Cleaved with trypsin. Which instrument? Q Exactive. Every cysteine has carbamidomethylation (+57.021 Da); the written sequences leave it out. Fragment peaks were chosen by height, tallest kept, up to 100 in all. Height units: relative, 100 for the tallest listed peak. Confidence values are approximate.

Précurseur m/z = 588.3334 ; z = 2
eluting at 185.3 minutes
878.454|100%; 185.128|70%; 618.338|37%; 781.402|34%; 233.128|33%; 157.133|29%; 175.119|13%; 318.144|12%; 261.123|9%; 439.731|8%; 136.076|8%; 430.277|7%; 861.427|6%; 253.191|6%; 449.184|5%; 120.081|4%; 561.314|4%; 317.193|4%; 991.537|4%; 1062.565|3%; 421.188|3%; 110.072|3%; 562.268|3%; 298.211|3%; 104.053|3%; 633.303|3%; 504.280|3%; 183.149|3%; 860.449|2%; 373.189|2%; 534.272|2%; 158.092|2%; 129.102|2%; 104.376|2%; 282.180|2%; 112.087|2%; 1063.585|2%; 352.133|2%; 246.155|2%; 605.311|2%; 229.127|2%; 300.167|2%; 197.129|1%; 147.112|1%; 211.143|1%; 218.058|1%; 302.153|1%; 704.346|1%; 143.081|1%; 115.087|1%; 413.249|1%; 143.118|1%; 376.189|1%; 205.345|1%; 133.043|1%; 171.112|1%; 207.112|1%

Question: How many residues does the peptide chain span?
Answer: 11 residues in total.

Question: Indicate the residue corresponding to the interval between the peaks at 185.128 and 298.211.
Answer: The two peaks differ by 113.083; this matches leucine or isoleucine (L/I), residue mass 113.084.

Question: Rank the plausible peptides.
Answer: {"IAIPYGMLAAR": "firm, 99%"}

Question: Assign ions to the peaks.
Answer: {"878.454": "y8", "185.128": "b2", "618.338": "y6", "781.402": "y7", "233.128": "internal PY-CO", "157.133": "a2", "175.119": "y1", "318.144": "internal PYG", "261.123": "internal PY", "439.731": "y8 2+", "136.076": "immonium Y", "430.277": "y4", "861.427": "y8-NH3", "449.184": "internal PYGM", "561.314": "y5", "317.193": "y3", "991.537": "y9", "1062.565": "y10", "562.268": "internal PYGML", "298.211": "b3", "104.053": "immonium M", "633.303": "internal PYGMLA", "183.149": "internal IP-CO", "373.189": "internal GMLA", "158.092": "y1-NH3", "282.180": "internal AIP", "112.087": "immonium R-NH3", "352.133": "internal YGM", "246.155": "y2", "229.127": "y2-NH3", "300.167": "y3-NH3", "211.143": "internal IP", "302.153": "internal GML", "143.081": "internal AA", "115.087": "internal AA-CO", "413.249": "y4-NH3"}

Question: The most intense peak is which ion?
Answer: The peak at m/z 878.454 comes from y8, that is, the last 8 residues (PYGMLAAR), charge 1+.

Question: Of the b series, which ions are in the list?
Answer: b2 and b3.